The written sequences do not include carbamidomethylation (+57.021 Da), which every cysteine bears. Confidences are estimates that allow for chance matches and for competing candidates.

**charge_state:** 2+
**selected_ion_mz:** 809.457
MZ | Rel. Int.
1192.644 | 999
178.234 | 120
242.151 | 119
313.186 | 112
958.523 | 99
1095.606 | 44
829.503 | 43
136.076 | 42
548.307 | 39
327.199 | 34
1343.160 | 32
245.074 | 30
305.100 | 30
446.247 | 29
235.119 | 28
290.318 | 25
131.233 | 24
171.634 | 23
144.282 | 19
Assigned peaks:
| m/z | ion |
|---|---|
| 829.503 | y8 |
| 958.523 | y9 |
| 1095.606 | y10 |
| 548.307 | y10^2 |
| 1192.644 | y11 |
| 242.151 | b3 |
| 313.186 | b4 |
| 235.119 | internal PH |
Shortlist:
* VAAALPHELVAGNVTR: 0.90
Modifications: none; Calculated monoisotopic mass: 1616.8998 Da; Backbone bonds with an ion: 6 of 15; From protein: Translation initiation factor eIF2B subunit beta (LOC113492244, A0A7E5VAX0); Protein's organism: Trichoplusia ni; Order taken from the database: V1-A3, L9-R16

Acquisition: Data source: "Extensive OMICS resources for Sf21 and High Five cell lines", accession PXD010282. The study covers Spodoptera frugiperda and Trichoplusia ni. Sample conditions: strain: High Five; material: cells; extract: tryptic peptides, high pH reversed-phase prefractionated; method: MaxQuant Andromeda peak list, HCD FTMS. Enzyme: trypsin. The peak lists were processed by MaxQuant, which moves fragments of known charge to their 1+ m/z.